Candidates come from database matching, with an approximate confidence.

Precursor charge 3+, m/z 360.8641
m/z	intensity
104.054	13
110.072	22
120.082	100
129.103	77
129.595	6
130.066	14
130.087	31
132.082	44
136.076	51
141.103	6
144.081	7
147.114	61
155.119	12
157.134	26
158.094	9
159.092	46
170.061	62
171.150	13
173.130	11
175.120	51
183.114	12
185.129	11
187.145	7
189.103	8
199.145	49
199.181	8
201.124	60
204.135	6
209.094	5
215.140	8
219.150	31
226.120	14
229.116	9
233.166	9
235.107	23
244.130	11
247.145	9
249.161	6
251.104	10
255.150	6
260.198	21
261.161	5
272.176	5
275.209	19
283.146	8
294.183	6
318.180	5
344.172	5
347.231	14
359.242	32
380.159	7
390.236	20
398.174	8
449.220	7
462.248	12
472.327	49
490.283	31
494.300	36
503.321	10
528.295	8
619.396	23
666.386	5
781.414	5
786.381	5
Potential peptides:
  WLDYIDKK [99%]
PTMs: none
Formula: C52H77N11O14
Theoretical neutral mass: 1079.5651 Da
Matched intensity: 26%
Bonds covered: 6 of 7
Neutral mass: 1079.570 Da
Labelled peaks: 147.114 (y1) | 275.209 (y2) | 390.236 (y3) | 503.321 (y4) | 666.386 (y5) | 781.414 (y6) | 129.103 (y1-H2O) | 130.087 (y1-NH3) | 129.595 (y2-NH3^2) | 272.176 (a2) | 136.076 (immonium Y) | 159.092 (immonium W)

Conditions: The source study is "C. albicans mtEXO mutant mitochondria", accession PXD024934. organism=Candida albicans. Sample details: material: isolated mitochondria; extract: FASP trypsin digest. Peptides were produced with trypsin as the protease. Data were collected with HCD fragmentation on LTQ Orbitrap Elite.